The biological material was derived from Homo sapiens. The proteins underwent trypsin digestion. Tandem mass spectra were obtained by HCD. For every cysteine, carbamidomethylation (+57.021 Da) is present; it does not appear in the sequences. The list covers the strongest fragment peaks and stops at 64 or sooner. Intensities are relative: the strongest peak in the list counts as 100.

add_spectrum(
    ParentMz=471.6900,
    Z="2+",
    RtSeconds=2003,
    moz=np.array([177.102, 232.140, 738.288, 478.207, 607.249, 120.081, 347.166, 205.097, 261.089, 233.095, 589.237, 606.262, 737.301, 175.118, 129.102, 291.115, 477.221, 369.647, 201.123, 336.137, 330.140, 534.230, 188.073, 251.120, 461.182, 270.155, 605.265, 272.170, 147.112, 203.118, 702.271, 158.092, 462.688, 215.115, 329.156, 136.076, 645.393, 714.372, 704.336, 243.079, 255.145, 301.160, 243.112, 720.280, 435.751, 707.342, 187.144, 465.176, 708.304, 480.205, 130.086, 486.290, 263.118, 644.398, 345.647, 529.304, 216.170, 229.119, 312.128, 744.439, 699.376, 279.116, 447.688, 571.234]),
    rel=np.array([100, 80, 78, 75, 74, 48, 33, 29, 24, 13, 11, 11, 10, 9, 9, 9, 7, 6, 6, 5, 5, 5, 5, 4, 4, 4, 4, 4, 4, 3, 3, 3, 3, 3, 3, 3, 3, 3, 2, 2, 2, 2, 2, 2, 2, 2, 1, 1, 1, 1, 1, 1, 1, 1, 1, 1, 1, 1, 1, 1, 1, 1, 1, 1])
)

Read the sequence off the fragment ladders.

Precursor: m/z 471.6900; charge: 2+; neutral mass: 941.365 Da.

In the y series, reading runs from the C-terminus and begins at water plus a proton (19.018):
y1 175.118: +156.100 = R
y2 232.140: +57.022 = G
y3 347.166: +115.026 = possibly D
y4 478.207: +131.041 = M
y5 607.249: +129.042 = E
y6 738.288: +131.039 = M
Last y -> MH+ (whole peptide): 204.08 = a mass that would fit F + G

Reading from the N-terminal end, the b series starts at a proton (1.007):
b2 205.097: +204.090 = a mass that would fit F + G
b3 336.137: +131.040 = M
b4 465.176: +129.039 = E

Sequence with mass gaps: {204.090}MEM{115.026}GR.

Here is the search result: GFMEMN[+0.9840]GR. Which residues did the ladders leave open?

Gap 204.090 -> GF (204.090)
Gap 115.026 -> N[+0.9840] (115.027)
Total: 941.374 Da calculated, 941.365 Da from the precursor.

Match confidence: highly likely
Fragment annotation:
  177.102 a2
  232.140 y2
  738.288 y6
  478.207 y4
  607.249 y5
  120.081 imm(F)
  347.166 y3
  205.097 b2
  261.089 ME internal
  233.095 ME-CO internal
  589.237 y5-H2O
  175.118 y1
  369.647 y6++
  336.137 b3
  330.140 y3-NH3
  251.120 FM-CO internal
  461.182 y4-NH3
  158.092 y1-NH3
  462.688 parent-H2O++
  215.115 y2-NH3
  329.156 y3-H2O
  243.079 ME-H2O internal
  720.280 y6-H2O
  465.176 b4
  279.116 FM internal